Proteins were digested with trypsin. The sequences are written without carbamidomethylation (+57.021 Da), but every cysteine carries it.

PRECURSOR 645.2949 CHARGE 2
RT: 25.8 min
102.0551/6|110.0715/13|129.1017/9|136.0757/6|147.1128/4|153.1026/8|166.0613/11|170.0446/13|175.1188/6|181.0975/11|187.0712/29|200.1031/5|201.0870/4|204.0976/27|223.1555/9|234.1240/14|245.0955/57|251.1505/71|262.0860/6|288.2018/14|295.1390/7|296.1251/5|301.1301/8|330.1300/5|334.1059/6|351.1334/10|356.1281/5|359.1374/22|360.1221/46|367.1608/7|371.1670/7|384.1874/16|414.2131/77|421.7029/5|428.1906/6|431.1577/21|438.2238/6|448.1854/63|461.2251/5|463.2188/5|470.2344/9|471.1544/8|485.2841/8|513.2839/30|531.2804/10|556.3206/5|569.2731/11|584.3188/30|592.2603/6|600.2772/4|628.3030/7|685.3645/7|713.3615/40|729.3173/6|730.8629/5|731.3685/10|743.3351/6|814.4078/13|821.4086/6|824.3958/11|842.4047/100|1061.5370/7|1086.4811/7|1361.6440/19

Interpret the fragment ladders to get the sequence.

The 2+ precursor at m/z 645.2949 corresponds to a neutral mass of 1288.575 Da.

Stepping through the y ions from the C-terminus, beginning from water plus a proton (19.018):
y2 204.0976: +185.0798 = a gap that may be A + N, or G + Q (this step gives no order)
y3 351.1334: +147.0358 = M(+15.99)
y4 448.1854: +97.0520 = P
From the last y ion to the whole peptide (MH+): 841.40 = a gap, not read here

Here is the b series, read from the N-terminus and starting from a proton (1.007):
b2 251.1505: +250.1432 = a gap that may be H + L/I (this step gives no order)
b3 414.2131: +163.0626 = Y
b4 513.2839: +99.0708 = V
b5 584.3188: +71.0349 = A
b6 713.3615: +129.0427 = E
b7 842.4047: +129.0432 = E

These steps get as far as <gap 250.1432>YVAEEPM(ox)<gap 185.0798>, leaving the gaps open.

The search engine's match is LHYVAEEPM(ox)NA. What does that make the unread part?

250.1432 Da is LH, whose residues add up to 250.143.
185.0798 Da is NA, whose residues add up to 185.080.
Peptide mass: 1288.576 Da (calculated).

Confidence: very high
Ion assignments: 102.06 [imm. E]; 110.07 [imm. H]; 136.08 [imm. Y]; 187.07 [y2-NH3]; 201.09 [int(AE)]; 204.10 [y2]; 223.16 [a2]; 245.10 [int(PM(ox))]; 251.15 [b2]; 262.09 [int(M(ox)N)]; 301.13 [int(HY)]; 330.13 [int(AEE)]; 334.11 [y3-NH3]; 351.13 [y3]; 359.14 [int(PM(ox)N)]; 384.19 [y4-CH4SO]; 414.21 [b3]; 421.70 [b7^2]; 431.16 [y4-NH3]; 448.19 [y4]; 461.23 [b8-H2O^2]; 463.22 [int(YVAE)]; 470.23 [b8^2]; 485.28 [a4]; 513.28 [b4]; 556.32 [a5]; 584.32 [b5]; 592.26 [b10-NH3^2]; 685.36 [a6]; 713.36 [b6]; 814.41 [a7]; 824.40 [b7-H2O]; 842.40 [b7]